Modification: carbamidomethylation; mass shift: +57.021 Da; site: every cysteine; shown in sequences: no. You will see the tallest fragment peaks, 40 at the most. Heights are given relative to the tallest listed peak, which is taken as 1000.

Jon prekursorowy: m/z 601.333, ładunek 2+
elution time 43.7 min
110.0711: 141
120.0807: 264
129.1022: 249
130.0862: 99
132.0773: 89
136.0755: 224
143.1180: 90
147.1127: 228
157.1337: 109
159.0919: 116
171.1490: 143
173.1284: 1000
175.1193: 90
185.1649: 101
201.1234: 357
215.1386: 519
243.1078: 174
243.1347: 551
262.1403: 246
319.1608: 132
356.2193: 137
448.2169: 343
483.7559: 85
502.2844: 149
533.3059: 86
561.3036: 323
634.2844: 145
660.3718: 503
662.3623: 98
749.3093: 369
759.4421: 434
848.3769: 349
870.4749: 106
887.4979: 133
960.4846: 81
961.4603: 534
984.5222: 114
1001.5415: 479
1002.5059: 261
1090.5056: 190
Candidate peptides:
* SLNQVVLWDK (prob. 99%)
Elemental formula: C55H88N14O16
Monoisotopic mass: 1200.6503 Da
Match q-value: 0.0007
Precursor neutral mass: 1200.651 Da
Peptide ends: one end was not made by the enzyme
Residues whose order the peaks leave open: S1-L2
Fragment annotation:
* 147.1127 = y1
* 262.1403 = y2
* 448.2169 = y3
* 561.3036 = y4
* 660.3718 = y5
* 759.4421 = y6
* 887.4979 = y7
* 1001.5415 = y8
* 201.1234 = b2
* 129.1022 = y1-18
* 130.0862 = y1-17
* 870.4749 = y7-17
* 984.5222 = y8-17
* 173.1284 = a2
* 243.1078 = internal NQ
* 159.0919 = Imm-W

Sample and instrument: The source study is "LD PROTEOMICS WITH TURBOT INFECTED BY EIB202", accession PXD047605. The origin of the sample is Scophthalmus maximus. Experimental condition: material: liver lipid droplets; time: 48 hours post-injection; treatment: PBS injection (control). Proteolytic enzyme: trypsin. MS instrument: Q Exactive HF | fragmentation: HCD.